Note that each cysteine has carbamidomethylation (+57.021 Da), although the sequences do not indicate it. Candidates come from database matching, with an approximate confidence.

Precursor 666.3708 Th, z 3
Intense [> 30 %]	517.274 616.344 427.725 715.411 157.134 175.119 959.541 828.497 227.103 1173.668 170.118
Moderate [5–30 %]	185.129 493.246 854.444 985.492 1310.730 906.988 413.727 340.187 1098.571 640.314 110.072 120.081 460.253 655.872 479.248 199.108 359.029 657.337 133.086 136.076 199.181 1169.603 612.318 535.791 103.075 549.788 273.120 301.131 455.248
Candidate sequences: {"IAPELYHK[hydroxyisobutyryl]MLVVGGIDR": 0.90}
Explained intensity: 70% | Cleavages seen: 10 of 16 | Protein's organism: Mus musculus | Precursor neutral mass: 1996.091 Da | Residues the ladder does not order: I1-A2, P3-Y6, G14-D16
Fragment matches: 175.119 [y1] | 460.253 [y4] | 517.274 [y5] | 616.344 [y6] | 715.411 [y7] | 828.497 [y8] | 959.541 [y9] | 1173.668 [y10] | 1310.730 [y11] | 655.872 [y11²⁺] | 906.988 [y15²⁺] | 185.129 [b2] | 1169.603 [b9] | 273.120 [y2-NH3] | 157.134 [a2] | 199.108 [int. PE-CO] | 227.103 [int. PE] | 301.131 [int. YH] | 340.187 [int. PEL] | 640.314 [int. PELYH] | 854.444 [int. PELYHK[hydroxyisobutyryl]] | 110.072 [immonium H] | 136.076 [immonium Y]

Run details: Sample species: Mus musculus. The study examines how lactate accumulating during the ischemia stage of ischemic stroke affects brain injury through protein lysine lactylation. Label-free proteome and lactylproteome profiling compared mouse ischemic cortex from sham mice, mice after 6 h ischemia, and mice after 1.5 h ischemia plus 24 h reperfusion, with three replicates per group. Cleavage enzyme: trypsin. Acquisition: HCD on Q Exactive Plus.